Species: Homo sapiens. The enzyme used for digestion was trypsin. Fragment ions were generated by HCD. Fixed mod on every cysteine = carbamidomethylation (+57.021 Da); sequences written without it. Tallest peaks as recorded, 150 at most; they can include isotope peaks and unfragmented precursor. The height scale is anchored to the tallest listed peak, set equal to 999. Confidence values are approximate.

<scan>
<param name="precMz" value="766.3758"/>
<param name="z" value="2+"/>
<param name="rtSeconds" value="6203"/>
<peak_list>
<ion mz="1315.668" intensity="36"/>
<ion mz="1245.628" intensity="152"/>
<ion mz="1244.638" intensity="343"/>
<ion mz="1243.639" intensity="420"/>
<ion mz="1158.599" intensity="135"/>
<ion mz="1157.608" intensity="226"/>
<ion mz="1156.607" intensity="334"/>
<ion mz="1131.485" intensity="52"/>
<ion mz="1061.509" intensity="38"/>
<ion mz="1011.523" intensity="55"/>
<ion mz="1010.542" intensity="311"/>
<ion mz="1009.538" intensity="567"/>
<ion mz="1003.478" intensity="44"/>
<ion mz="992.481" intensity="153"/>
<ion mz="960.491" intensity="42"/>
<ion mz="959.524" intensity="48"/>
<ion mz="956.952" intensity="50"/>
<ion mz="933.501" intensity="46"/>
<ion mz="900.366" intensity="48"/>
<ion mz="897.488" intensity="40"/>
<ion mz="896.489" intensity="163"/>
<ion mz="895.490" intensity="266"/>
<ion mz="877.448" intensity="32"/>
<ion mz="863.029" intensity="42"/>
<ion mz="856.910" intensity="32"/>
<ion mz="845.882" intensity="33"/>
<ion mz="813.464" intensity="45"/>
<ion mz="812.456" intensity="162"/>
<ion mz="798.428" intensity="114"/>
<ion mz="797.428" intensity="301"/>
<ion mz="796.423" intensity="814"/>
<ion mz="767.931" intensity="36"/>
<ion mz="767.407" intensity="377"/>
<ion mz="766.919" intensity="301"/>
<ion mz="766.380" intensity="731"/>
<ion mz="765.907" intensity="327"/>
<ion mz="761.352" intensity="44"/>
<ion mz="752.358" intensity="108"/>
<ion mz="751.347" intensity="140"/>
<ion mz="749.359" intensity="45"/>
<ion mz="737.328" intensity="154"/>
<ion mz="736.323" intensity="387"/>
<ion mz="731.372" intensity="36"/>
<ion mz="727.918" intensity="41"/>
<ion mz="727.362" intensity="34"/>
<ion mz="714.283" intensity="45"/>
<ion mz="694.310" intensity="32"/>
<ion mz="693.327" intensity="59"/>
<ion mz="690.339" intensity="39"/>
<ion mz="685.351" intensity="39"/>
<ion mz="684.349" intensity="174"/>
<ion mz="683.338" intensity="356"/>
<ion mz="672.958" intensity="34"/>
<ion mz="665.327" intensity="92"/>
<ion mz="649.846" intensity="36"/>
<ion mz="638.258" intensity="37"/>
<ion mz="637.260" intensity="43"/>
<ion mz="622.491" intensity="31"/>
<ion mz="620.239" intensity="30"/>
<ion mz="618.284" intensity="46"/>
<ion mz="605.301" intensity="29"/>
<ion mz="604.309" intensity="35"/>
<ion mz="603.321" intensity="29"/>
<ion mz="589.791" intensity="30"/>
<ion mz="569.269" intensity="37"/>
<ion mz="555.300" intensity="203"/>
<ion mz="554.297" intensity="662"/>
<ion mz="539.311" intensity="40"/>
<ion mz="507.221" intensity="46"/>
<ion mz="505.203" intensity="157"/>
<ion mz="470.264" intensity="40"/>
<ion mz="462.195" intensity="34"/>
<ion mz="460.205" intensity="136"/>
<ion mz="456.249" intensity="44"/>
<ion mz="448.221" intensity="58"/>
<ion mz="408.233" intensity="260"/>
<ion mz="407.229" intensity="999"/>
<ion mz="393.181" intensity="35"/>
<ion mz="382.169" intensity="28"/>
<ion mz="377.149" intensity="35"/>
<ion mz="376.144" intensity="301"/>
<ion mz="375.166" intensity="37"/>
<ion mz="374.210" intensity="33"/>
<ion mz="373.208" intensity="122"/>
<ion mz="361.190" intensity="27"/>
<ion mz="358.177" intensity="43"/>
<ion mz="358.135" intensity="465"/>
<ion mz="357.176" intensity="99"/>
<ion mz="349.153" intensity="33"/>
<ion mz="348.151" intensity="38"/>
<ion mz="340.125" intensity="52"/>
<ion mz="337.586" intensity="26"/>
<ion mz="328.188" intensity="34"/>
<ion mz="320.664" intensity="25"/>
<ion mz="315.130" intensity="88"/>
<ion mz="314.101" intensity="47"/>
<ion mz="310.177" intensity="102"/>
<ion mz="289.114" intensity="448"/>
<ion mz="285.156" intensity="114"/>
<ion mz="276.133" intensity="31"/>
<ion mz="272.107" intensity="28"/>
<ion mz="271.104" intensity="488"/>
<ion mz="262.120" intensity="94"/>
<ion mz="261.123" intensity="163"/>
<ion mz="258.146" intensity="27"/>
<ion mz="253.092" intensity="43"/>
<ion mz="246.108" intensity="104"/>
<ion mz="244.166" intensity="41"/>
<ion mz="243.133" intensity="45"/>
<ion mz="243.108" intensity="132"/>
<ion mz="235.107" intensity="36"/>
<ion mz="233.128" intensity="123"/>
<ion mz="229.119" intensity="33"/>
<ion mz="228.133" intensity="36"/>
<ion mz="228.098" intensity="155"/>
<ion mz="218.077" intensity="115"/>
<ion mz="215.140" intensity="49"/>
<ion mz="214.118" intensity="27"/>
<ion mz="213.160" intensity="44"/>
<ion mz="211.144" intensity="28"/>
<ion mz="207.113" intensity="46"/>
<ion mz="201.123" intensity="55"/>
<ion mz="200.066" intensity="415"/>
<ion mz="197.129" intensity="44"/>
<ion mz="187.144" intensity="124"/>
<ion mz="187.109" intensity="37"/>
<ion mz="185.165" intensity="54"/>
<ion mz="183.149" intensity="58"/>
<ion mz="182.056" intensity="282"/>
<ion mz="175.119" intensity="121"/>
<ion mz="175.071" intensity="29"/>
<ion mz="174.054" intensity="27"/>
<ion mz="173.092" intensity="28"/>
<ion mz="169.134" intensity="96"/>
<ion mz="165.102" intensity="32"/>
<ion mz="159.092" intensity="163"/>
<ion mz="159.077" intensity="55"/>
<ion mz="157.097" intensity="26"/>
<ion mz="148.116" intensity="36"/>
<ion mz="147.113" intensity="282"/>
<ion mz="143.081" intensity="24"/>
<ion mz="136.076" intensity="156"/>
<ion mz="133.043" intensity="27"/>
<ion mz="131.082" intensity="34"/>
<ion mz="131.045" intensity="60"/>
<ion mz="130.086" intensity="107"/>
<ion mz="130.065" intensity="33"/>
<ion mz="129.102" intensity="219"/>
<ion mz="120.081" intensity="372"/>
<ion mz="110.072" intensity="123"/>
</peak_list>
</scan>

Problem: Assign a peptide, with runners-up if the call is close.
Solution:
1) (+43.01)-SSASFNVIEFPYK: high, 99%

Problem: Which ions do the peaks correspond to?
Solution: [(120.081, "immonium F"), (129.102, "y1-H2O"), (130.086, "y1-NH3"), (131.045, "b1"), (131.082, "int SA-CO"), (136.076, "immonium Y"), (147.113, "y1"), (148.116, "y1 iso1"), (159.077, "int SA"), (185.165, "int VI-CO"), (200.066, "b2-H2O"), (207.113, "int SF-CO"), (213.160, "int VI"), (214.118, "int NV"), (215.140, "int IE-CO"), (218.077, "b2"), (228.098, "int SAS-H2O"), (235.107, "int SF"), (243.133, "int IE"), (246.108, "int SAS"), (261.123, "a3"), (262.120, "int FN"), (271.104, "b3-H2O"), (272.107, "b3-H2O iso1"), (289.114, "b3"), (310.177, "y2"), (348.151, "a4"), (349.153, "int SFN"), (358.135, "b4-H2O"), (361.190, "int FNV"), (376.144, "b4"), (377.149, "b4 iso1"), (407.229, "y3"), (408.233, "y3 iso1"), (448.221, "int SFNV"), (456.249, "int NVIE"), (505.203, "b5-H2O"), (554.297, "y4"), (555.300, "y4 iso1"), (637.260, "b6"), (638.258, "b6 iso1"), (665.327, "y5-H2O"), (683.338, "y5"), (736.323, "b7"), (737.328, "b7 iso1"), (766.380, "p²⁺"), (796.423, "y6"), (797.428, "y6 iso1"), (798.428, "y6 iso2"), (895.490, "y7"), (896.489, "y7 iso1"), (897.488, "y7 iso2"), (1009.538, "y8"), (1010.542, "y8 iso1"), (1156.607, "y9"), (1157.608, "y9 iso1"), (1243.639, "y10"), (1244.638, "y10 iso1")]

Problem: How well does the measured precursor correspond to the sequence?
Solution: The theoretical value, m/z 766.3750, yields a relative error of +1.0 ppm.

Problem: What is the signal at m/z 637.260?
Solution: m/z 637.260, ion b6, the first 6 residues (SSASFN), charge 1+.

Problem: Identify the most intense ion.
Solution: m/z: 407.229 | Ion: y3 | Description: the last 3 residues (PYK), charge 1+

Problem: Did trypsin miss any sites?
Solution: The peptide contains none.